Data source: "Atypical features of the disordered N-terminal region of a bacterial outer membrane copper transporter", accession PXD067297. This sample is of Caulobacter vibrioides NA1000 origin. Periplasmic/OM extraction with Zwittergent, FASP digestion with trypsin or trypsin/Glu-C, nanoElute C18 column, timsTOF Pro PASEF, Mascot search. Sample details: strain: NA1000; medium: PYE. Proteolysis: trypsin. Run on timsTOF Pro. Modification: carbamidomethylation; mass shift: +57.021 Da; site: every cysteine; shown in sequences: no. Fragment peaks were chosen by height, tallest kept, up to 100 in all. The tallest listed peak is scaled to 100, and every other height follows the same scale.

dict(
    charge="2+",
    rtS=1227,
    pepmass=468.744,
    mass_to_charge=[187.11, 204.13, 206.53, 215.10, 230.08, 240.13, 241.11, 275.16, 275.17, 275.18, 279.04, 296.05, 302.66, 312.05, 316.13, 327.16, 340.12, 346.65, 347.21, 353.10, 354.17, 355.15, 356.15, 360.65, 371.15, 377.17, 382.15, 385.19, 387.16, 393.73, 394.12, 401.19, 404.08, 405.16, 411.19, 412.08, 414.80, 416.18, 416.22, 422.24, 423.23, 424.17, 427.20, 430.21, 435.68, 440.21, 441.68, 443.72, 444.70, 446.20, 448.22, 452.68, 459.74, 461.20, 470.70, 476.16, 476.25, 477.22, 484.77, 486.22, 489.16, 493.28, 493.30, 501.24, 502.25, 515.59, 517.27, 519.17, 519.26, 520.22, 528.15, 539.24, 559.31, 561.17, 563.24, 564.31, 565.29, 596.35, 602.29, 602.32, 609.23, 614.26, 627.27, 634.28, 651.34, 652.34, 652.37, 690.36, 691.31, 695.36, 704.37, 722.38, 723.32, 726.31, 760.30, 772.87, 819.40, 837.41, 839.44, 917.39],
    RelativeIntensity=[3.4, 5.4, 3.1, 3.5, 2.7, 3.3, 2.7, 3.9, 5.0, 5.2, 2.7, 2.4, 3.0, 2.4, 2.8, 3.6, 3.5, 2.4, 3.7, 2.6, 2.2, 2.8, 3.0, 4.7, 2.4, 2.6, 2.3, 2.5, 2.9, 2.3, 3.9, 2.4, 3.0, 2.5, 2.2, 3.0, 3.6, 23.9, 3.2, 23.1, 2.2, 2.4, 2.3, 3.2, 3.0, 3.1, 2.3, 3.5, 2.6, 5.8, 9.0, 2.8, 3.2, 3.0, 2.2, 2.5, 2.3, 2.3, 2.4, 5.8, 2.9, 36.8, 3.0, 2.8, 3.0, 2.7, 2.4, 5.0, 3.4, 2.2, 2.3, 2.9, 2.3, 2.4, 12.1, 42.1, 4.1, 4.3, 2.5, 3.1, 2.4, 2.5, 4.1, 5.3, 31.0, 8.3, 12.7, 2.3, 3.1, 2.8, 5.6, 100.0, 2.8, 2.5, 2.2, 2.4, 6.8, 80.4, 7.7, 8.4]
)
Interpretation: VDASAAFAGK [99%]
Intensity explained: 52% | Backbone bonds with an ion: 8 of 9 | Protein's organism: Caulobacter vibrioides
Peak labels: 722.38 y8 | 837.41 y9 | 564.31 y6 | 493.28 y5 | 651.34 y7 | 422.24 y4 | 819.40 y9-18 | 704.37 y8-18 | 204.13 y2 | 275.17 y3 | 215.10 b2 | 187.11 a2 | 459.74 p-18^2+ | 476.25 y5-17